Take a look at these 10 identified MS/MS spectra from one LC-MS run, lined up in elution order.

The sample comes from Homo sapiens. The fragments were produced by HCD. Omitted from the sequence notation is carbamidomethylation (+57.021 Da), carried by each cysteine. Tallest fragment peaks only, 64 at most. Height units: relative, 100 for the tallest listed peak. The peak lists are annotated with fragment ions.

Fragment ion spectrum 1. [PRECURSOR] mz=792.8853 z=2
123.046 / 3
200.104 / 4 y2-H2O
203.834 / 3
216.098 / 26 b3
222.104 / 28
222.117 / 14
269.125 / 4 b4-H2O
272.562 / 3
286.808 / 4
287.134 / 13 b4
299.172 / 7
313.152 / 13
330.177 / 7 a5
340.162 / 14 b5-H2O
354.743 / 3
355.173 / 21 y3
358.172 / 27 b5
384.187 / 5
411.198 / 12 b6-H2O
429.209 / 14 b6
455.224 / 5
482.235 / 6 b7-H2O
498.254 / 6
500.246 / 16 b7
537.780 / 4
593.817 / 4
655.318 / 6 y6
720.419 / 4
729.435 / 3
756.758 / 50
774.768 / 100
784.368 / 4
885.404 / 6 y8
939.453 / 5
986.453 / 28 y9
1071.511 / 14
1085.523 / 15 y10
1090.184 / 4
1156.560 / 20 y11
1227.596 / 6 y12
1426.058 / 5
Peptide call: SGAAAAAVTTETAQHAQ
Assignment confidence: 99%
Close rivals: none in contention
Precursor mass error: +1.3 ppm | Bonds covered: 9 of 16 | Measured neutral mass: 1583.756 Da | Residues the ladder does not order: S1-A3, T10-E11, T12-Q14, H15-Q17

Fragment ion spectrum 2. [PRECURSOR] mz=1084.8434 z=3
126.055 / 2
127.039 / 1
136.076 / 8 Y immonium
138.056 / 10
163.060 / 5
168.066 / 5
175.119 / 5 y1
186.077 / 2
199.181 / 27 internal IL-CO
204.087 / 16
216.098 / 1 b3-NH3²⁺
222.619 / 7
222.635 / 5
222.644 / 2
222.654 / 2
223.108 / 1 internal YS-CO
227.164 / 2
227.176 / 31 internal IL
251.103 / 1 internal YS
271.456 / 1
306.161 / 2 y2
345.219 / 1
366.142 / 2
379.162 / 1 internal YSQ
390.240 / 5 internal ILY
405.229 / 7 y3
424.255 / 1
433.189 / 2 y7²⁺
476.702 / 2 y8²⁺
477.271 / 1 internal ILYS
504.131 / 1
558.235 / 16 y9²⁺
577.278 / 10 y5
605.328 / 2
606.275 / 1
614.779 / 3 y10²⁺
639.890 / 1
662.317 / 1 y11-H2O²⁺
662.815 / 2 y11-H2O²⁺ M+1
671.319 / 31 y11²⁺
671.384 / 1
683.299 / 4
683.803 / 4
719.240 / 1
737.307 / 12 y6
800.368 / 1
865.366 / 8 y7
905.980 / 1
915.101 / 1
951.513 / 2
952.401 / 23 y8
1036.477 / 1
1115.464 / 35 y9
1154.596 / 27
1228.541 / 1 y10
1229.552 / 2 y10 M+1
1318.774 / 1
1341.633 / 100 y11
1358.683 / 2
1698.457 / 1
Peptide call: (+43.01)-EFKEAFELFDRVGDGKILYSQCGDVMR
Assignment confidence: 90%
Close rivals: none in contention
Precursor mass error: -9.1 ppm | Bonds covered: 10 of 26 | Measured neutral mass: 3251.508 Da | Residues the ladder does not order: E1-K16, G23-D24

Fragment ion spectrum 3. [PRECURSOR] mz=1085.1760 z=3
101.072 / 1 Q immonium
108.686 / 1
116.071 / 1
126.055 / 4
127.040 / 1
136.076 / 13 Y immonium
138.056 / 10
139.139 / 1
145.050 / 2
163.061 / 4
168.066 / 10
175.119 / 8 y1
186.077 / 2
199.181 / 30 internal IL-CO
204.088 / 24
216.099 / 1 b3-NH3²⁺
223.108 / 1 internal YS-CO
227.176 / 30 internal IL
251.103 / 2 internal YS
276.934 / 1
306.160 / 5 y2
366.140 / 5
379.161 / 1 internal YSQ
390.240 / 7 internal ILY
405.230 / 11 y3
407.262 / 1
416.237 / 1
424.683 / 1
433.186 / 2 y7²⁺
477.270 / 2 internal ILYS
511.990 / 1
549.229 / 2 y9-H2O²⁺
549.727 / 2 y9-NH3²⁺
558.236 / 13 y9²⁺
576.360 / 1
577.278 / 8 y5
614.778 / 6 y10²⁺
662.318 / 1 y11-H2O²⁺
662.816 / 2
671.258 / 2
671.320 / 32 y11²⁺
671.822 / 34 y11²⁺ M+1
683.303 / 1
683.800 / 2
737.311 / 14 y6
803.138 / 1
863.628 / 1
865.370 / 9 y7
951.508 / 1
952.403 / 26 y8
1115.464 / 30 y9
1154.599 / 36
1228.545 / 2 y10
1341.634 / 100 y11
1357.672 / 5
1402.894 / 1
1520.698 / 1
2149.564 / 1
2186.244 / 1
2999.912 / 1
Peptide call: (+43.01)-EFKEAFQLFDRTGDGKILYSQCGDVMR
Assignment confidence: 90%
Close rivals: none in contention
Precursor mass error: -8.3 ppm | Bonds covered: 10 of 26 | Measured neutral mass: 3252.506 Da | Residues the ladder does not order: E1-K16, G23-D24

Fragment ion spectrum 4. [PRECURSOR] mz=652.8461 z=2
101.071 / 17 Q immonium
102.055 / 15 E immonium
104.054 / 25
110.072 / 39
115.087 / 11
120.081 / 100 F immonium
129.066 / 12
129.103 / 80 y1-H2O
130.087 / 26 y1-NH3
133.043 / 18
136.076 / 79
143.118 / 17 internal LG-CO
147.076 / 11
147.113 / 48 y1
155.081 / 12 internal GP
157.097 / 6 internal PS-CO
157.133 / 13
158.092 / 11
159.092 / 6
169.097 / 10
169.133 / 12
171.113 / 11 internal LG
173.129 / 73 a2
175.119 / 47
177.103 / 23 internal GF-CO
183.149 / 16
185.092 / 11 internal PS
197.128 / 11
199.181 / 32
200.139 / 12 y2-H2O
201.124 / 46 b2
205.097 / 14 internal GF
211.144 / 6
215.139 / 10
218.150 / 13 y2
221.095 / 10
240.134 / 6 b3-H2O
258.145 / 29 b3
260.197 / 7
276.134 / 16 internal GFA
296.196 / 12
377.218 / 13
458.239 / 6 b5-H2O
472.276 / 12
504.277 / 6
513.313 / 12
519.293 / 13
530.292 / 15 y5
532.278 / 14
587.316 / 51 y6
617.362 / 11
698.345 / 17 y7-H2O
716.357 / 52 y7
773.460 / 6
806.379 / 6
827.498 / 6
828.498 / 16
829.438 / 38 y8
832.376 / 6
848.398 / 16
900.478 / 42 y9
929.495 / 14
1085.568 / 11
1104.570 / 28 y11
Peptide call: SLGFAIEGPSQAK
Assignment confidence: 99%
Close rivals: none in contention
Precursor mass error: +0.3 ppm | Bonds covered: 9 of 12 | Measured neutral mass: 1303.678 Da | Residues the ladder does not order: S1-L2, P9-Q11

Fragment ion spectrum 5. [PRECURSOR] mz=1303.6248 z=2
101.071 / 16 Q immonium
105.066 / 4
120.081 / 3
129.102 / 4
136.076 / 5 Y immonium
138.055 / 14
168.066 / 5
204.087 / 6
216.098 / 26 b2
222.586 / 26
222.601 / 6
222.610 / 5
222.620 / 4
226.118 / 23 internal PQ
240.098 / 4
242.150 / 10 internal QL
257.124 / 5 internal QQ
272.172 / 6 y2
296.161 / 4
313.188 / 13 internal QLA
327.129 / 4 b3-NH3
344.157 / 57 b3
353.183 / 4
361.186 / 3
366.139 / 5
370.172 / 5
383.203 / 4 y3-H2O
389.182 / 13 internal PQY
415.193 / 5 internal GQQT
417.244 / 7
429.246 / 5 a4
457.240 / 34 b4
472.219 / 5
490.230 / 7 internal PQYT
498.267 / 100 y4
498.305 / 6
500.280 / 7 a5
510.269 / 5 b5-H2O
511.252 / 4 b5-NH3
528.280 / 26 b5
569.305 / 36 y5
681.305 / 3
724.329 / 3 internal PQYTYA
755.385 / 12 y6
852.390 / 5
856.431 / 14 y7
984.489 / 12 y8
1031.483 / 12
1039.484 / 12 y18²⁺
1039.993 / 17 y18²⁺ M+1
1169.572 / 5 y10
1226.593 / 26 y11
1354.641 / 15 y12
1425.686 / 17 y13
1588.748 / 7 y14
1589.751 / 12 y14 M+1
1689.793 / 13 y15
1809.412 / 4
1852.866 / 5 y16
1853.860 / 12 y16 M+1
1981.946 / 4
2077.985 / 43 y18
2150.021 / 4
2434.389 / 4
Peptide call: SQQLAPQYTYAQGGQQTWAPERP selected as M+1
Assignment confidence: 90%
Close rivals: none in contention
Bonds covered: 17 of 22 | Measured neutral mass: 2605.235 Da (M+1 peak) | Residues the ladder does not order: S1-Q2, P6-Q7, G14-Q15, P20-E21, R22-P23

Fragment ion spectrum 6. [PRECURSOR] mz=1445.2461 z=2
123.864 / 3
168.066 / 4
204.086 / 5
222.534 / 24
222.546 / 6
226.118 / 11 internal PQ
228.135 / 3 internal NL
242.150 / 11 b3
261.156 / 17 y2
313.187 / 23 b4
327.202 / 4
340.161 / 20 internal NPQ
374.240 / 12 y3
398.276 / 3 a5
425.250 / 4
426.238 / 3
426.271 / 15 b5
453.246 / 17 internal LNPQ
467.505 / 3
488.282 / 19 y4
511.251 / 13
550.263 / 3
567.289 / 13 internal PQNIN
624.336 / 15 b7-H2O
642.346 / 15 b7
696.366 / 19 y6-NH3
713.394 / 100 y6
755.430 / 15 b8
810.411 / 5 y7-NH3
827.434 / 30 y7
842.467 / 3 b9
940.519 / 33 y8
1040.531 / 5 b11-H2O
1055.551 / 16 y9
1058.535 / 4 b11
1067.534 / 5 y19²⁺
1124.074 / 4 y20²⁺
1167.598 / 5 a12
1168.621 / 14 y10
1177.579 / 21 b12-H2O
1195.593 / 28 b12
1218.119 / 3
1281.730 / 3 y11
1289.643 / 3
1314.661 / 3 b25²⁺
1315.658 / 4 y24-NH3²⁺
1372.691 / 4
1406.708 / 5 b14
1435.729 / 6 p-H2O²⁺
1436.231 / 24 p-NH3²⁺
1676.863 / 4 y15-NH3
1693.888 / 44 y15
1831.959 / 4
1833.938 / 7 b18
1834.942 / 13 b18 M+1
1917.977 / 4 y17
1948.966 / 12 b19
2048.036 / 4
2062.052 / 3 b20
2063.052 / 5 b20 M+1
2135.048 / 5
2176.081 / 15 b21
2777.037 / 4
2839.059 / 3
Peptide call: AVAALSEISESHPNSNLLDLNPQNINK selected as M+1
Assignment confidence: 90%
Close rivals: none in contention
Bonds covered: 19 of 26 | Measured neutral mass: 2888.478 Da (M+1 peak) | Residues the ladder does not order: A1-A3, S6-E7, P13-N14, S15-N16, P22-Q23, N26-K27

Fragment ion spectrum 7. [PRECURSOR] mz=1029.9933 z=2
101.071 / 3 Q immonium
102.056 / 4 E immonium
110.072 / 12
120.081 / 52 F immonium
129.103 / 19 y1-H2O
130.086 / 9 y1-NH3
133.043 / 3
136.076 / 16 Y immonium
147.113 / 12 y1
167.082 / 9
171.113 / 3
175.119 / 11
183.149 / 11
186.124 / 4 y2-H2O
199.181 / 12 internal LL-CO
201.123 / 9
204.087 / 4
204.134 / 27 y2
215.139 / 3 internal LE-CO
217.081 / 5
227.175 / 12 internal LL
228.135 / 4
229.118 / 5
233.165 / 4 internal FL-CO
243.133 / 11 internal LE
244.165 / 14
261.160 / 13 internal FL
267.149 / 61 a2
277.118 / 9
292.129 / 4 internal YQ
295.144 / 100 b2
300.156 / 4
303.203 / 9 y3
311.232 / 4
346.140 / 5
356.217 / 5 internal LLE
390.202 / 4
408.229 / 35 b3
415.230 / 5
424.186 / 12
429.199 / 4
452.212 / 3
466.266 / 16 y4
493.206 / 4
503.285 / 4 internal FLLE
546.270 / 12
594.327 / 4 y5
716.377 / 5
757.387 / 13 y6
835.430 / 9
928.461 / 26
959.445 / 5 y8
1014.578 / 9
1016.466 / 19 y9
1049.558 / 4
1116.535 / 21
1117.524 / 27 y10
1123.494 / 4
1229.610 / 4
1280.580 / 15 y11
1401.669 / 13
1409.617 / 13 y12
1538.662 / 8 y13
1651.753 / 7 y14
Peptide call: FFLLEEYTGSDYQYVGK
Assignment confidence: 99%
Close rivals: none in contention
Precursor mass error: +4.8 ppm | Bonds covered: 14 of 16 | Measured neutral mass: 2057.972 Da | Residues the ladder does not order: S10-D11

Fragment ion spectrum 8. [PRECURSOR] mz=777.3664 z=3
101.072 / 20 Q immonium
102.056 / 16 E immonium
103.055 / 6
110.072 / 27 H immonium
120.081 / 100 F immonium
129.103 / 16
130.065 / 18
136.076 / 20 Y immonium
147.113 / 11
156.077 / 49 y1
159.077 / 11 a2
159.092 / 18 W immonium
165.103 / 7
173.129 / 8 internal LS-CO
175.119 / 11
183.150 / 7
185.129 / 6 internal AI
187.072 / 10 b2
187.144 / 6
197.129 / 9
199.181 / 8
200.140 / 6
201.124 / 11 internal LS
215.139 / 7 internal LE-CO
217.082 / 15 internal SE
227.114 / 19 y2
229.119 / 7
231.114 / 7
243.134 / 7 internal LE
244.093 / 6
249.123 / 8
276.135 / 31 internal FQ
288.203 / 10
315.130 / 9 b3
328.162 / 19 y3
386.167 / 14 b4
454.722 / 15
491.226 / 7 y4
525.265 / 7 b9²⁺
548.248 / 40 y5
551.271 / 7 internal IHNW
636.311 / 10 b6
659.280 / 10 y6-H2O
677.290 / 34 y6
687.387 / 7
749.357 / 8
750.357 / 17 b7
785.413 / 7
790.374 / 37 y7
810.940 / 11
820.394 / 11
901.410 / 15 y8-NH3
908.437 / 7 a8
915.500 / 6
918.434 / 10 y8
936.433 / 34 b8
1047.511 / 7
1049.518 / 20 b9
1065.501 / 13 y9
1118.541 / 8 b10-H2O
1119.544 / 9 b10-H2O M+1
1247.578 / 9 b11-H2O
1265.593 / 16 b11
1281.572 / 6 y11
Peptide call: DAQAIHNWLSEFQLEGYTAH
Assignment confidence: 99%
Close rivals: none in contention
Precursor mass error: +0.4 ppm | Bonds covered: 16 of 19 | Measured neutral mass: 2329.077 Da | Residues the ladder does not order: D1-A2, I5-H6, S10-E11

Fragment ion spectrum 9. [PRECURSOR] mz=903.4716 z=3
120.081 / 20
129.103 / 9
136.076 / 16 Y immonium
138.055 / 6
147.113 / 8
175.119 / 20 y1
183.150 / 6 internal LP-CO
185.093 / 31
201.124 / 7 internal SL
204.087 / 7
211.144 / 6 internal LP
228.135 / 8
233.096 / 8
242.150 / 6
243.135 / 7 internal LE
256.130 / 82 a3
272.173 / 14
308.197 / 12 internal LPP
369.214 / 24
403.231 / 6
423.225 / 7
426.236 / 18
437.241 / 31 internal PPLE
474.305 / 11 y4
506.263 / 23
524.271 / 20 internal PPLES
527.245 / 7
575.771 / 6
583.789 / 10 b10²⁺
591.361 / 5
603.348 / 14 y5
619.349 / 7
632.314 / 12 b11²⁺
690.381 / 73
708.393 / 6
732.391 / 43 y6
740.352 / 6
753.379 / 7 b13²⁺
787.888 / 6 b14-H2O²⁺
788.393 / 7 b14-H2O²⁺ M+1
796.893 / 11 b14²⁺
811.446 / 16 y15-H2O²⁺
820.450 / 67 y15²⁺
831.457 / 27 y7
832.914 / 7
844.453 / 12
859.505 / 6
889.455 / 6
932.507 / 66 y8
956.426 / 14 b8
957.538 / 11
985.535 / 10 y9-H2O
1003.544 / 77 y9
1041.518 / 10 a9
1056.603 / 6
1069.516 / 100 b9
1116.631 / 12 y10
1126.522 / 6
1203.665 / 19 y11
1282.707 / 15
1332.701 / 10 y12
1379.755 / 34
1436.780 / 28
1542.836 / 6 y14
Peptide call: GPEYVHCLLPPLESLATVEETVVR
Assignment confidence: 99%
Close rivals: none in contention
Precursor mass error: +1.4 ppm | Bonds covered: 14 of 23 | Measured neutral mass: 2707.393 Da | Residues the ladder does not order: G1-L8, T21-V23

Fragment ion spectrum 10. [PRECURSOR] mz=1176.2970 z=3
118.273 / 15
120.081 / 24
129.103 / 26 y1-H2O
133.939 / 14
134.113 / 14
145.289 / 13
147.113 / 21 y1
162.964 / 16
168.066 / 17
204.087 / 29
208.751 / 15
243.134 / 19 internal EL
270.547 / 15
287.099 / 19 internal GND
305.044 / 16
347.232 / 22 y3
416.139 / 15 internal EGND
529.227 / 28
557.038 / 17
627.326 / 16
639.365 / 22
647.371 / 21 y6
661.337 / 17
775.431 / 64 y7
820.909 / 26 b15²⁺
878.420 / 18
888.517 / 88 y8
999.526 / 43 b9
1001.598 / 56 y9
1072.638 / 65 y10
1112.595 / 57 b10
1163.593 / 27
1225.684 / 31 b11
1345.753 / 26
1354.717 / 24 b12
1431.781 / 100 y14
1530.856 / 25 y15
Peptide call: VSQAQKDELILEGNDIELVSNSAALIQQATTVK selected as M+1
Assignment confidence: 90%
Close rivals: none in contention
Bonds covered: 14 of 32 | Measured neutral mass: 3525.869 Da (M+1 peak) | Residues the ladder does not order: V1-L9, G13-D15, I16-L18, S20-A23, Q28-T30, T31-V32